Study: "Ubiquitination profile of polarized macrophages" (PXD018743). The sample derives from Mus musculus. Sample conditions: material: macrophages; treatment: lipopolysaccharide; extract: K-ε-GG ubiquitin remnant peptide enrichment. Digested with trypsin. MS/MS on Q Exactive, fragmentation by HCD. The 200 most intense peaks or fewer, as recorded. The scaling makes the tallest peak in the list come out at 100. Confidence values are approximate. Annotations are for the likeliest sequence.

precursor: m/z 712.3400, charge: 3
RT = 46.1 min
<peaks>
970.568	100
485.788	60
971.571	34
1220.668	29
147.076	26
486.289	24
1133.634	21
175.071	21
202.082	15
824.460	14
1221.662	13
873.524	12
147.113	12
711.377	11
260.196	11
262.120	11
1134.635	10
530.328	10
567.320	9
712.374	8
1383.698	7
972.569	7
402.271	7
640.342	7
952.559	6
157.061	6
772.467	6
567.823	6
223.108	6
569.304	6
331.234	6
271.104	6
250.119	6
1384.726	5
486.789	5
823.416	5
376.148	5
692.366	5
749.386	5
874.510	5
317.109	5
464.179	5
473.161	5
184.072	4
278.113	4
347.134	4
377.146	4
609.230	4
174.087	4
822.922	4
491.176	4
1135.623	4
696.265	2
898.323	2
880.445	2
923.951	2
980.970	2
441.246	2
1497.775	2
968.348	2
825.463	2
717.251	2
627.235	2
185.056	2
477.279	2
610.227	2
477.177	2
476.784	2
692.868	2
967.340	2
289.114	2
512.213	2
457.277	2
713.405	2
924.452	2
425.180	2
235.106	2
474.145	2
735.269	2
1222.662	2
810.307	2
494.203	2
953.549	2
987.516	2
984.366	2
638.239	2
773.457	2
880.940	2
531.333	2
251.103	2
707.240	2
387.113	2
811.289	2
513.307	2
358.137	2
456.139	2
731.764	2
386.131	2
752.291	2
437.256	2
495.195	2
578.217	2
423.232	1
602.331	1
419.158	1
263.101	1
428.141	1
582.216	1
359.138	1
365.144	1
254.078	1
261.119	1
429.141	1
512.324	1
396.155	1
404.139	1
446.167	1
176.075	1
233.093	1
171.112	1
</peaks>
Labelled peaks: 147.08 -> a2 | 147.11 -> y1 | 157.06 -> b2-18 | 174.09 -> int. SN-28 | 175.07 -> b2 | 176.08 -> b2 M+1 | 184.07 -> int. SN-18 | 202.08 -> int. SN | 223.11 -> int. YS-28 | 233.09 -> int. YS-18 | 235.11 -> int. DF-28 | 250.12 -> int. NY-28 | 251.10 -> int. YS | 260.20 -> y2 | 261.12 -> a3 | 262.12 -> int. FN | 263.10 -> int. DF | 271.10 -> b3-18 | 278.11 -> int. NY | 289.11 -> b3 | 317.11 -> int. NSD | 331.23 -> y3 | 347.13 -> int. NYS-18 | 358.14 -> b4-18 | 365.14 -> int. NYS | 376.15 -> b4 | 377.15 -> int. DFN | 402.27 -> y4 | 404.14 -> int. SNSD | 423.23 -> int. PTK[GG]-18 | 425.18 -> int. FNY | 437.26 -> y7^2 | 441.25 -> int. PTK[GG] | 464.18 -> int. NSDF | 473.16 -> b5-18 | 474.15 -> b5-17 | 476.78 -> y8-18^2 | 477.28 -> y8-17^2 | 485.79 -> y8^2 | 486.29 -> y8^2 M+1 | 486.79 -> y8^2 M+2 | 491.18 -> b5 | 512.21 -> int. FNYS | 513.31 -> y5-17 | 530.33 -> y5 | 531.33 -> y5 M+1 | 567.32 -> y9^2 | 567.82 -> y9^2 M+1 | 569.30 -> int. PTK[GG]Q | 602.33 -> y10-17^2 | 638.24 -> b6 | 640.34 -> int. PTK[GG]QA | 692.37 -> y11^2 | 692.87 -> y11^2 M+1 | 711.38 -> int. PTK[GG]QAA | 712.37 -> int. PTK[GG]QAA M+1 | 735.27 -> b7-17 | 749.39 -> y12^2 | 752.29 -> b7 | 772.47 -> y6 | 822.92 -> y13^2 | 823.42 -> y13^2 M+1 | 873.52 -> y7 | 880.45 -> y14^2 | 880.94 -> y14^2 M+1 | 898.32 -> b8-17 | 923.95 -> y15^2 | 924.45 -> y15^2 M+1 | 952.56 -> y8-18 | 953.55 -> y8-17 | 970.57 -> y8 | 971.57 -> y8 M+1 | 972.57 -> y8 M+2 | 980.97 -> y16^2 | 984.37 -> b9-18 | 1133.63 -> y9 | 1134.64 -> y9 M+1 | 1220.67 -> y10 | 1221.66 -> y10 M+1 | 1222.66 -> y10 M+2 | 1497.78 -> y12
Top candidate: SSNSDFNYSYPTK[GG]QAALK [99%]
Modifications: a diglycine remnant of ubiquitin on K13
Formula: C93H139N25O33
Mass error: +0.7 ppm
Explained intensity: 87%
Cleavages seen: 16 of 17
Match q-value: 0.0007
Protein match: Sodium-coupled neutral amino acid symporter 2 (Slc38a2, Q8CFE6)
Organism: Mus musculus
Observed mass: 2133.998 Da